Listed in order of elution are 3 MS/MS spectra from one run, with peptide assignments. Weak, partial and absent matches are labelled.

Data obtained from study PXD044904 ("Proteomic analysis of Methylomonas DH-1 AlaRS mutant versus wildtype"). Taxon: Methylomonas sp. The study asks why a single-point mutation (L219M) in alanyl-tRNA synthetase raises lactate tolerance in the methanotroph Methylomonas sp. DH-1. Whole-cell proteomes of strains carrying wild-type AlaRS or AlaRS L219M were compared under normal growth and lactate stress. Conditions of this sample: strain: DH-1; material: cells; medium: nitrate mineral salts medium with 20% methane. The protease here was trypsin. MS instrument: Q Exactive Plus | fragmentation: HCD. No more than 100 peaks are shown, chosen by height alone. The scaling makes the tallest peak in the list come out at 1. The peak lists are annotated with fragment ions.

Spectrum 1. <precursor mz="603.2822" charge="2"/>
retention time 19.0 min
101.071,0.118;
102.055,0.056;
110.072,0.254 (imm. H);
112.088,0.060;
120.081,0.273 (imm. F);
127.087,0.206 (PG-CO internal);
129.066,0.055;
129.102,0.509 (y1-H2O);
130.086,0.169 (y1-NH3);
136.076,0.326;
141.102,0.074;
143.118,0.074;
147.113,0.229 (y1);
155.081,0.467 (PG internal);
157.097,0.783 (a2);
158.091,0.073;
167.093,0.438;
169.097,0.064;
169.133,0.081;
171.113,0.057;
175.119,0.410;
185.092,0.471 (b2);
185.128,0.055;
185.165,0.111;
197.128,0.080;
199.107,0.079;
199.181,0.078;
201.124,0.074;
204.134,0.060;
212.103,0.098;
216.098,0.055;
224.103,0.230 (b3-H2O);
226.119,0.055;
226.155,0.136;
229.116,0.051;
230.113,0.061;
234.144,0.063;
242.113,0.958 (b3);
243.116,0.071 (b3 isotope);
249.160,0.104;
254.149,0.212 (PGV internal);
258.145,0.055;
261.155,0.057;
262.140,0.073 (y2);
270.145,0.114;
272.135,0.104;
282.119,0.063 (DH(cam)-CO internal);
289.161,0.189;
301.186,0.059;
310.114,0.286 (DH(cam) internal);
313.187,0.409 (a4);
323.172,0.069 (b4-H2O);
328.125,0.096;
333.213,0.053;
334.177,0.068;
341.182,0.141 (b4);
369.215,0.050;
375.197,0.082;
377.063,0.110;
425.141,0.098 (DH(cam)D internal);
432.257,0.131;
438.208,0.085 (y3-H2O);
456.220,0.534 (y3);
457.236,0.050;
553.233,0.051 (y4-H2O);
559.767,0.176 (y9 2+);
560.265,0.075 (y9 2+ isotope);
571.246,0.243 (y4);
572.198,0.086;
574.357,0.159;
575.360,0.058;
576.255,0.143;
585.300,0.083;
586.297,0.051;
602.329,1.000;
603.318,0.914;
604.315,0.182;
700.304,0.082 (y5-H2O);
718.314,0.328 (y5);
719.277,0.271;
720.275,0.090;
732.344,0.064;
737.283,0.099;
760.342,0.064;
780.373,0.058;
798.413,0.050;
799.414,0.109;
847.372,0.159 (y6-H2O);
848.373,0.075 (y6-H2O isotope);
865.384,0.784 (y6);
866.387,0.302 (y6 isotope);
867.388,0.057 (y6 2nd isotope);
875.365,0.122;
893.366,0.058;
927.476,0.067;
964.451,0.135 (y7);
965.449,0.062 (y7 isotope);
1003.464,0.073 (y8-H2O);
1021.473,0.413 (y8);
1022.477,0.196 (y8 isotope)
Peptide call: SPGVFFDH(cam)DK
Match confidence: 0.75

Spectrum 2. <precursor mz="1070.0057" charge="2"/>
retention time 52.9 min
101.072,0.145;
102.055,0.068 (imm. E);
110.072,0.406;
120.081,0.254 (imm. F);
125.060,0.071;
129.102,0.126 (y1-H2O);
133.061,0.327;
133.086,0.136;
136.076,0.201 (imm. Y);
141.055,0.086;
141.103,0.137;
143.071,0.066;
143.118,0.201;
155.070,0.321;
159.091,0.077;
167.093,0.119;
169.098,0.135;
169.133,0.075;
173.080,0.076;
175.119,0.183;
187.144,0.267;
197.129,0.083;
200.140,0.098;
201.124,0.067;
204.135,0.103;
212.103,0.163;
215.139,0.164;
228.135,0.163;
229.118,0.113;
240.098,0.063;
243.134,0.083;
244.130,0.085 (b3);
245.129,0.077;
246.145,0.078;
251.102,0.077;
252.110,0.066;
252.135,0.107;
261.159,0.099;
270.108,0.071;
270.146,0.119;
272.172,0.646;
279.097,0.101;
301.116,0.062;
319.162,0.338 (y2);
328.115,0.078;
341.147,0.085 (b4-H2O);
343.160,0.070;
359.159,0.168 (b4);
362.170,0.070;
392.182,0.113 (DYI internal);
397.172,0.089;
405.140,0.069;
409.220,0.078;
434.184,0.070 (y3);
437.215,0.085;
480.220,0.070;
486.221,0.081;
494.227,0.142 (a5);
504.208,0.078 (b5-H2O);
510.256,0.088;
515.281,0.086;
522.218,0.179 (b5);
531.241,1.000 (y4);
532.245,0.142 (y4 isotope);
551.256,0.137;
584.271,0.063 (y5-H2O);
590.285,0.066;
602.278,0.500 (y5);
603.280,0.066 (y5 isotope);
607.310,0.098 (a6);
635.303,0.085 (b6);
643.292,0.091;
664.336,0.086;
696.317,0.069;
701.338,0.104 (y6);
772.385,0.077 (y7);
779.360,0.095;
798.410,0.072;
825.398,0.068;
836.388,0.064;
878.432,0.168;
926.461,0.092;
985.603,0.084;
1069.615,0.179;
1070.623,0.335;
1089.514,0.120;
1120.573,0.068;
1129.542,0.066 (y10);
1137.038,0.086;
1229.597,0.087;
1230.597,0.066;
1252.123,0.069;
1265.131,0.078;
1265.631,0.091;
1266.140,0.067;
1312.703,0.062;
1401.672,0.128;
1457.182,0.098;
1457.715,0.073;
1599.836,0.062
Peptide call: SGVDYIFLDLEDAVAPDD(cam)K
Match confidence: 0.65
Lower-ranked matches: SGVDYIFLDLEDAVAPDDK(cam) (0.05)
The site of the modification is ambiguous.

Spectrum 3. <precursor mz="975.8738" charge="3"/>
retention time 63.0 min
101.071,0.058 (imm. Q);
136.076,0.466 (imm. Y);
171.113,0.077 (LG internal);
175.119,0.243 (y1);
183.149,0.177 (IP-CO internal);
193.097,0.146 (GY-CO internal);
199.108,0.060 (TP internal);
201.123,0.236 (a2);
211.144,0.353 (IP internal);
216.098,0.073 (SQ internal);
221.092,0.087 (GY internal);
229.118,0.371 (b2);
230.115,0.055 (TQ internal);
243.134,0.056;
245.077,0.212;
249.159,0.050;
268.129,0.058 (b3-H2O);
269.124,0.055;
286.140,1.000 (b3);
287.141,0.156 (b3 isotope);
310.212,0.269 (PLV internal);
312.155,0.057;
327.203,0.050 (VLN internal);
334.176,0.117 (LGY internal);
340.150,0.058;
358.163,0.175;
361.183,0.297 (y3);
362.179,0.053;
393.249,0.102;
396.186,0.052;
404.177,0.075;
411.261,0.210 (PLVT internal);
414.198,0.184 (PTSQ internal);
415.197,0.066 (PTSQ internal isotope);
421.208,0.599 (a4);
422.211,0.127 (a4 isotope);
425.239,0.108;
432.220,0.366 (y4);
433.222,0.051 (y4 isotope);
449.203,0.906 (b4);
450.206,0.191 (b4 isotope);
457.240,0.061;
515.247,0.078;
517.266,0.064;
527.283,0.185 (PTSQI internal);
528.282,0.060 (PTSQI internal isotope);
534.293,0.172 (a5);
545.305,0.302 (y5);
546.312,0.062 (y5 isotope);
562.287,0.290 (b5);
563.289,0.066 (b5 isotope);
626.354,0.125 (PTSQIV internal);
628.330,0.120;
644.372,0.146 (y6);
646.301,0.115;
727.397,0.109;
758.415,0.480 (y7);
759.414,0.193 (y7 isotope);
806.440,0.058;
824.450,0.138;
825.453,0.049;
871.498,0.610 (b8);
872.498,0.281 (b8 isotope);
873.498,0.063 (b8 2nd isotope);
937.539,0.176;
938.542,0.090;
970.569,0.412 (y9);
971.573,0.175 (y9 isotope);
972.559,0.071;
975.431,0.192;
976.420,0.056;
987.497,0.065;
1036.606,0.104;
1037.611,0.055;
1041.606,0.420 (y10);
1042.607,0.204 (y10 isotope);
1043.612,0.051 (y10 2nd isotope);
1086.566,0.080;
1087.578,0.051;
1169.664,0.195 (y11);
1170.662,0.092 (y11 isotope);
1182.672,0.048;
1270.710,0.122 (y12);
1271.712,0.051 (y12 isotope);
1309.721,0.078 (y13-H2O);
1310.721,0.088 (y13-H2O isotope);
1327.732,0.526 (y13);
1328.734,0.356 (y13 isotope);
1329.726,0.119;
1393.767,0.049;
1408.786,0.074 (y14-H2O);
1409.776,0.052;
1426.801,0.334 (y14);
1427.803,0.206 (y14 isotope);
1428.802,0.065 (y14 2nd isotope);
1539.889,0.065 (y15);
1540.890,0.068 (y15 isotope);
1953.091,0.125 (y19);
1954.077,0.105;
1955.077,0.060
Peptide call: DLGYIPLVTPTSQIVGTQAVLNVLAGER with an M+1 precursor
Match confidence: 0.99
Modified residues: none
Molecular formula: C131H218N34O41
Share of listed intensity explained: 81%
Cleavages seen: 19 of 27